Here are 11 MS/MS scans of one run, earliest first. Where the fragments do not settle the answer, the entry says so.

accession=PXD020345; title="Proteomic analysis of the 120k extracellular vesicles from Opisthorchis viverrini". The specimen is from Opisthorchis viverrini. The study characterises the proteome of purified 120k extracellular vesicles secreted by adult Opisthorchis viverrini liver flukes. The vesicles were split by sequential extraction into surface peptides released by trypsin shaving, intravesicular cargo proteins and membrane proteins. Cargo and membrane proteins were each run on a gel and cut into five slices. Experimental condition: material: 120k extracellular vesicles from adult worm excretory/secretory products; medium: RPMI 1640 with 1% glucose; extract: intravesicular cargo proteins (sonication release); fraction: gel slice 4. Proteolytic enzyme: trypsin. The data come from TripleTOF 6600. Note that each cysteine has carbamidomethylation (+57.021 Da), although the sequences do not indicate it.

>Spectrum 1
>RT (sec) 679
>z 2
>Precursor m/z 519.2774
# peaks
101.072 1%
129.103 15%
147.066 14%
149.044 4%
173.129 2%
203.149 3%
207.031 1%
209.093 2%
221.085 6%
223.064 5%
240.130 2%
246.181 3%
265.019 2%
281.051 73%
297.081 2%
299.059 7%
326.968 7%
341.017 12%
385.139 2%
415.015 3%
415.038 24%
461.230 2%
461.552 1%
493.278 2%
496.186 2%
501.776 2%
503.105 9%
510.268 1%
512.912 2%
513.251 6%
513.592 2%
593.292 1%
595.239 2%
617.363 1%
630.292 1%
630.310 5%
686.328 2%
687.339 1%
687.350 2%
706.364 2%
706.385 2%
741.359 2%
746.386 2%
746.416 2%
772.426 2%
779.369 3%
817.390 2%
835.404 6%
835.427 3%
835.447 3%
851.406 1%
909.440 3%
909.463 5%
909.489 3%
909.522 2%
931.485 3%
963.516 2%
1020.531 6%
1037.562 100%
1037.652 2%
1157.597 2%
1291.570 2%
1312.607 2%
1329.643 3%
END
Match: not identified

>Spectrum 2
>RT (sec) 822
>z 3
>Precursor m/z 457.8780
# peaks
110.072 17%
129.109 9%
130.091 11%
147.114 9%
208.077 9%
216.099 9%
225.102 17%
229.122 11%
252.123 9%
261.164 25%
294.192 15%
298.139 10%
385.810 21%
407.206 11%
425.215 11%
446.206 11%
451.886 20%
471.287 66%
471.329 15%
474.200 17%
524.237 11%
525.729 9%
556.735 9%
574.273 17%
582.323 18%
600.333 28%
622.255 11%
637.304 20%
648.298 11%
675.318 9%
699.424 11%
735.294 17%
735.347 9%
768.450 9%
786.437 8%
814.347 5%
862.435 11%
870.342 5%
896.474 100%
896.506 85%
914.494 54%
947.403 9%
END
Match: HSSIPDSCGHFK (prob. 99%)
Theoretical neutral mass: 1370.6037 Da | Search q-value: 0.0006
Annotated peaks:
| m/z | ion |
|---|---|
| 147.11 | y_1 |
| 294.19 | y_2 |
| 648.30 | y_5 |
| 735.35 | y_6 |
| 947.40 | y_8 |
| 474.20 | y_8^2 |
| 574.27 | y_10^2 |
| 225.10 | b_2 |
| 425.22 | b_4 |
| 637.30 | b_6 |
| 130.09 | y_1-NH3 |
| 407.21 | b_4-H2O |
| 451.89 | prec-H2O^3 |
| 110.07 | imm. H |

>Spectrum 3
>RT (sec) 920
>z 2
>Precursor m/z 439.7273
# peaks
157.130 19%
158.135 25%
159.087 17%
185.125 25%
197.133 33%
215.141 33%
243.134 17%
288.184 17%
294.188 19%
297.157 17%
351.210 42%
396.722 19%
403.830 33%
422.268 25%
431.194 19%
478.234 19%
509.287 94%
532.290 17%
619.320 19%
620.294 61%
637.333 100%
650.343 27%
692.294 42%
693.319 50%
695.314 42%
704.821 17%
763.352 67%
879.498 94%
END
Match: no confident match

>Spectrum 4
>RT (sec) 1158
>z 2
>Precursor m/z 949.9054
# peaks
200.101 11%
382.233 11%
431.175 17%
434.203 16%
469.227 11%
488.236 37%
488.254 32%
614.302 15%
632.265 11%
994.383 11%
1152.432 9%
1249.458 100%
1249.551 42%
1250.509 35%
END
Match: AQSYSIPASCCADPTDR (prob. 90%)
Theoretical neutral mass: 1897.7935 Da | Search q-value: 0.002
Annotated peaks:
| m/z | ion |
|---|---|
| 488.25 | y_4 |
| 994.38 | y_8 |
| 1152.43 | y_10 |
| 1249.46 | y_11 |
| 200.10 | b_2 |

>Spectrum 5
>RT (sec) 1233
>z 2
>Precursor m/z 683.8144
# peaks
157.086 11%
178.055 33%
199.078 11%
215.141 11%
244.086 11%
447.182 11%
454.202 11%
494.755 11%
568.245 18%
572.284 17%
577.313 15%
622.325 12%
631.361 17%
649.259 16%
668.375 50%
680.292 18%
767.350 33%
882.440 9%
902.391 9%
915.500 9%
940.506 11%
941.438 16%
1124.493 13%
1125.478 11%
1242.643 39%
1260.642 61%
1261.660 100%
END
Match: none found

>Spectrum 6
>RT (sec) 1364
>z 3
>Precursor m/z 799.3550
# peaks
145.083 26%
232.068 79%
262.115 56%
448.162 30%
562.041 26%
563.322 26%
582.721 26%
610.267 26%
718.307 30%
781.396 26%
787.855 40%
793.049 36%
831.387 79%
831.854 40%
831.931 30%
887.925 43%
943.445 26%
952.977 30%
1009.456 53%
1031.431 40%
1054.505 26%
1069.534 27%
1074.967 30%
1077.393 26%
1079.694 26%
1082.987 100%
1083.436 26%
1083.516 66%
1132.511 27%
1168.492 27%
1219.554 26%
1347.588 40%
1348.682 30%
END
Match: ACFNELSQVQSTGHLCQTCR (prob. 90%)
Theoretical neutral mass: 2395.0467 Da | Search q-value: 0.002
Annotated peaks:
| m/z | ion |
|---|---|
| 1031.43 | y_8 |
| 1132.51 | y_9 |
| 1219.55 | y_10 |
| 610.27 | y_10^2 |
| 1347.59 | y_11 |
| 787.86 | y_13^2 |
| 831.39 | y_14^2 |
| 887.93 | y_15^2 |
| 1009.46 | y_17^2 |
| 1082.99 | y_18^2 |
| 232.07 | b_2 |
| 943.45 | y_16-H2O^2 |
| 718.31 | b_6-NH3 |
| 262.12 | internal FN |

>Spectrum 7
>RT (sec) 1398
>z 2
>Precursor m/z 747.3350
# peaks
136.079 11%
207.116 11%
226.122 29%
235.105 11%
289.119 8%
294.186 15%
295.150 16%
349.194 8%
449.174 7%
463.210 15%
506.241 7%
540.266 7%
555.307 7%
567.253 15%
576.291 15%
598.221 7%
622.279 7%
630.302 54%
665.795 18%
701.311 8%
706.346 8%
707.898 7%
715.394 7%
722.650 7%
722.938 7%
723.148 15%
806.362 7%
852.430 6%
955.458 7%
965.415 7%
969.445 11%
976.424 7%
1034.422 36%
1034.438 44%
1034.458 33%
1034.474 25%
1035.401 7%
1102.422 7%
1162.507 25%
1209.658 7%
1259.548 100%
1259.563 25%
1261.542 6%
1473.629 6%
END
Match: FSHSLEYEPDNR (prob. 50%)
Annotated peaks:
| m/z | ion |
|---|---|
| 630.30 | y_5 |
| 1259.56 | y_10 |
| 235.11 | b_2 |
| 701.31 | b_6 |
| 207.12 | a_2 |

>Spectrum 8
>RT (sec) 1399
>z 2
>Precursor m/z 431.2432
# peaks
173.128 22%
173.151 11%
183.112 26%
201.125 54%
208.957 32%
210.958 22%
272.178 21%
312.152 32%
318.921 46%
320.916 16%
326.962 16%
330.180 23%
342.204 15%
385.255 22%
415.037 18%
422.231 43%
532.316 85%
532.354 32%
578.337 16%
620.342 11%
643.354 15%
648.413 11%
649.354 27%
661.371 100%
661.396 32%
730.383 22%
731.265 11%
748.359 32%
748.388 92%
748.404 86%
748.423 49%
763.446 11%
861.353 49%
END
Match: LSEFLPR (prob. 95%)
Theoretical neutral mass: 860.4756 Da | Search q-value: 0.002
Annotated peaks:
| m/z | ion |
|---|---|
| 272.18 | y_2 |
| 385.26 | y_3 |
| 532.32 | y_4 |
| 661.37 | y_5 |
| 748.40 | y_6 |
| 201.13 | b_2 |
| 330.18 | b_3 |
| 643.35 | y_5-H2O |
| 730.38 | y_6-H2O |
| 183.11 | b_2-H2O |
| 312.15 | b_3-H2O |
| 173.13 | a_2 |
| 422.23 | prec-H2O^2 |

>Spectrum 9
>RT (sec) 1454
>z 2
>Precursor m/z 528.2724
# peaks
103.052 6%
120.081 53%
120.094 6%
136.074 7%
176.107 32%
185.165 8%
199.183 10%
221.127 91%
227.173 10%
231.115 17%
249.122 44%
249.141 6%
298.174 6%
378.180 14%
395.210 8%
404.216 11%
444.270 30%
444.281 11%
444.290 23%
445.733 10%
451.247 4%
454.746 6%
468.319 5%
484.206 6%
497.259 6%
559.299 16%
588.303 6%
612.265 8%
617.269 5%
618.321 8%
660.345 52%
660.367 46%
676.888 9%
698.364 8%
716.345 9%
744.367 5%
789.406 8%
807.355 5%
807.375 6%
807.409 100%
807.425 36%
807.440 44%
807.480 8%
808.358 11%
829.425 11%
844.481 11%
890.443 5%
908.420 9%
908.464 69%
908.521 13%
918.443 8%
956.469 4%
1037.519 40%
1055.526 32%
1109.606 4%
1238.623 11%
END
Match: FTFTDPTVK (prob. 85%)
Theoretical neutral mass: 1054.5335 Da | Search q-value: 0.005
Annotated peaks:
| m/z | ion |
|---|---|
| 444.28 | y_4 |
| 559.30 | y_5 |
| 660.37 | y_6 |
| 807.43 | y_7 |
| 404.22 | y_7^2 |
| 908.46 | y_8 |
| 454.75 | y_8^2 |
| 249.12 | b_2 |
| 497.26 | b_4 |
| 612.27 | b_5 |
| 789.41 | y_7-H2O |
| 395.21 | y_7-H2O^2 |
| 890.44 | y_8-H2O |
| 445.73 | y_8-H2O^2 |
| 231.12 | b_2-H2O |
| 378.18 | b_3-H2O |
| 221.13 | a_2 |
| 1055.53 | prec |
| 298.17 | internal PTV |
| 120.08 | imm. F |

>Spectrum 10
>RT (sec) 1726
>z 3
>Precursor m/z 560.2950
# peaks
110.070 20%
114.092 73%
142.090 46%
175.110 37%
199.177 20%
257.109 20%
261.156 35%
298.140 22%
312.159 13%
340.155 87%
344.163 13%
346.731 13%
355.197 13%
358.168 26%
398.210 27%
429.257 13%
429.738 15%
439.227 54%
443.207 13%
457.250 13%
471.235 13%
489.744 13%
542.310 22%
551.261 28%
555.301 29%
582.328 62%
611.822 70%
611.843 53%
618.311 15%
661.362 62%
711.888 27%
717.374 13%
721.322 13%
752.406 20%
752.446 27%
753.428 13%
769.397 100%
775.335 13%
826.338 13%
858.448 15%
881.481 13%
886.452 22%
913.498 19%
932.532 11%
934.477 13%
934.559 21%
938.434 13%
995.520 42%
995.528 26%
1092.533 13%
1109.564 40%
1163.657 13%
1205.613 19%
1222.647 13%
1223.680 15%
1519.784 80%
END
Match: (+42.01)-VDTVLNNEGIALHNK (prob. 99%)
Theoretical neutral mass: 1677.8686 Da | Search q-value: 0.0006
Annotated peaks:
| m/z | ion |
|---|---|
| 261.16 | y_2 |
| 398.21 | y_3 |
| 582.33 | y_5 |
| 752.45 | y_7 |
| 881.48 | y_8 |
| 995.53 | y_9 |
| 1109.56 | y_10 |
| 555.30 | y_10^2 |
| 1222.65 | y_11 |
| 611.82 | y_11^2 |
| 661.36 | y_12^2 |
| 711.89 | y_13^2 |
| 769.40 | y_14^2 |
| 142.09 | b_1 |
| 257.11 | b_2 |
| 358.17 | b_3 |
| 489.74 | y_9-NH3^2 |
| 1092.53 | y_10-NH3 |
| 1205.61 | y_11-NH3 |
| 1519.78 | y_14-H2O |
| 340.16 | b_3-H2O |
| 439.23 | b_4-H2O |
| 114.09 | a_1 |
| 110.07 | imm. H |

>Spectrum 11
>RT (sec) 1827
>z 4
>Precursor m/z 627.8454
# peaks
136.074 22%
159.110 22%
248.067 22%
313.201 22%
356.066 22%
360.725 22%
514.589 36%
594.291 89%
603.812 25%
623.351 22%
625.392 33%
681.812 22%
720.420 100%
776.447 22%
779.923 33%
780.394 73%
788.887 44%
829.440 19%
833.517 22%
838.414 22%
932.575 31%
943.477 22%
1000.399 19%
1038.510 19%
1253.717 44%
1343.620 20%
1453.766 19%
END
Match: ELLHCNRDPVQLTVLPTVIYK (prob. 90%)
Theoretical neutral mass: 2507.3570 Da | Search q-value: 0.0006
Annotated peaks:
| m/z | ion |
|---|---|
| 720.42 | y_6 |
| 360.73 | y_6^2 |
| 833.52 | y_7 |
| 932.58 | y_8 |
| 1038.51 | b_8 |
| 681.81 | b_11^2 |
| 788.89 | b_13^2 |
| 838.41 | b_14^2 |
| 943.48 | b_16^2 |
| 779.92 | b_13-H2O^2 |
| 780.39 | b_13-NH3^2 |
| 829.44 | b_14-H2O^2 |
| 623.35 | prec-H2O^4 |
| 136.07 | imm. Y |